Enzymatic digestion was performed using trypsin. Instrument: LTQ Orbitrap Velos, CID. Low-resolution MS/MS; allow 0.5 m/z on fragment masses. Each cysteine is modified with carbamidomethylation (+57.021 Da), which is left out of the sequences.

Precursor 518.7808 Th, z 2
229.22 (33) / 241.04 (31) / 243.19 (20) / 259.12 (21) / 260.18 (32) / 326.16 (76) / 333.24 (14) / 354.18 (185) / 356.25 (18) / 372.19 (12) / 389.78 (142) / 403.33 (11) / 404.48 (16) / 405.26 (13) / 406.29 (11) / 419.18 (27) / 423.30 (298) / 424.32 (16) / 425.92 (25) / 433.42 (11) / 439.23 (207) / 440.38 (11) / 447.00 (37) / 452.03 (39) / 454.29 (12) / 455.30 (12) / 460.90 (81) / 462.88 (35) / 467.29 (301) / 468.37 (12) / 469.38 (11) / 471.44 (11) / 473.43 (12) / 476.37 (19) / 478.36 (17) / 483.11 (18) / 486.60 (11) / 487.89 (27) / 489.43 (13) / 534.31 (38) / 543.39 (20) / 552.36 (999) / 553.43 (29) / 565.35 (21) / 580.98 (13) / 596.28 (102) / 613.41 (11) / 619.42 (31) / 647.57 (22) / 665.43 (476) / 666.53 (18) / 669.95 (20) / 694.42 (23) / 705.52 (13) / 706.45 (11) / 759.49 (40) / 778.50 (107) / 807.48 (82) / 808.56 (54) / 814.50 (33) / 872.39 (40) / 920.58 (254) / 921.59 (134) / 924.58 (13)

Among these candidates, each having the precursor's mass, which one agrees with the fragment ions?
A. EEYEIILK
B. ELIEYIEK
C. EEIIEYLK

The answer is C. Matches among the b and y ions: 7 for A, 4 for B and 10 for C.

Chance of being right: 0.99
Ions assigned:
241.04  b2-H2O
259.12  b2
260.18  y2
354.18  b3-H2O
389.78  y6 2+
423.30  y3
424.32  y3 M+1
467.29  b4-H2O
468.37  b4-H2O M+1
534.31  y4-H2O
552.36  y4
553.43  y4 M+1
596.28  b5-H2O
665.43  y5
666.53  y5 M+1
759.49  b6-H2O
778.50  y6
872.39  b7-H2O